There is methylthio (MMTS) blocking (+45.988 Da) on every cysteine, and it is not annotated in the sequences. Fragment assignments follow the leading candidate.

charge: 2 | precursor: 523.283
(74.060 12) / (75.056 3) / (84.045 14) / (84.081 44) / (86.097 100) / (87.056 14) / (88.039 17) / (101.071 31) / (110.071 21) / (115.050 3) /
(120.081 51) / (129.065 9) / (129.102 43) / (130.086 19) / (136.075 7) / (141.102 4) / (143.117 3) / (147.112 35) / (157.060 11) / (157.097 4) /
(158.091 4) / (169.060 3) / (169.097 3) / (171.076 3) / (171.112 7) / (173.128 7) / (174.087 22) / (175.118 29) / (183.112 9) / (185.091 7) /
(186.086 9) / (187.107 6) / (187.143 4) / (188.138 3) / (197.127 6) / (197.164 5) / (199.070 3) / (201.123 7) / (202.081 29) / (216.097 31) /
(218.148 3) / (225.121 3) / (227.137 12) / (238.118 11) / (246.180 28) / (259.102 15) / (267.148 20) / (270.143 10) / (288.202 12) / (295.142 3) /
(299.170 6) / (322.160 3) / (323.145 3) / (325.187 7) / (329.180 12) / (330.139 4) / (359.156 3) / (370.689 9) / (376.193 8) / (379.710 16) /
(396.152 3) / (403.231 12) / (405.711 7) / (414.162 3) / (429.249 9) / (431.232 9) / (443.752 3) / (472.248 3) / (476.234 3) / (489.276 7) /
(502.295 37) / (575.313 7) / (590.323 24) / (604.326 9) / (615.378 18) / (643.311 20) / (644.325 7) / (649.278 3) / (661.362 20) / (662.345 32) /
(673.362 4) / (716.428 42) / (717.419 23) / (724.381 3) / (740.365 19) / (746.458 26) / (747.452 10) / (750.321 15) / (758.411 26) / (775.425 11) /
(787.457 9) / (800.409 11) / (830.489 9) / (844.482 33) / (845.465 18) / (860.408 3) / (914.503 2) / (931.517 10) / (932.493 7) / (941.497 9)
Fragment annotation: 74.060: imm. T, 84.045: imm. E-H2O, 86.097: imm. L/I, 87.056: a1+, 158.091: y1-NH3+, 174.087: a2+, 175.118: y1+, 202.081: b2+, 216.097: internal SGA, 259.102: b3+, 330.139: b4+, 403.231: y3+, 414.162: b5-NH3+, 502.295: y4+, 615.378: y5+, 716.428: y6+, 787.457: y7+, 844.482: y8+, 931.517: y9+
Peptide matches: {"NSGATIVVER": 0.99}
Formula: C43H76N14O16 | Bond coverage: 8 of 9 | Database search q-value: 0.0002 | From protein: Glutamate synthase [NADH] (GLT1, Q12680) | Position in protein: 1435-1444 | Protein's organism: Saccharomyces cerevisiae | Precursor neutral mass: 1044.551 Da
Probable co-eluting peptide: LSSPATLNSR, charge 2, m/z 523.29; its peaks: 201.123: b2+, 376.193: y3+, 489.276: y4+, 590.323: y5+, 661.362: y6+, 758.411: y7+

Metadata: Derived from Saccharomyces cerevisiae. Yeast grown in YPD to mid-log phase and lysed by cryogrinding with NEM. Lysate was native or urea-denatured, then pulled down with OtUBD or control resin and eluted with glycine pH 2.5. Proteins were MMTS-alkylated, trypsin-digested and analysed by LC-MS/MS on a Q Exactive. Experimental condition: material: whole cell lysate, affinity pulldown eluate; medium: YPD; time: mid-exponential phase. The protease here was trypsin. Instrument: Q Exactive.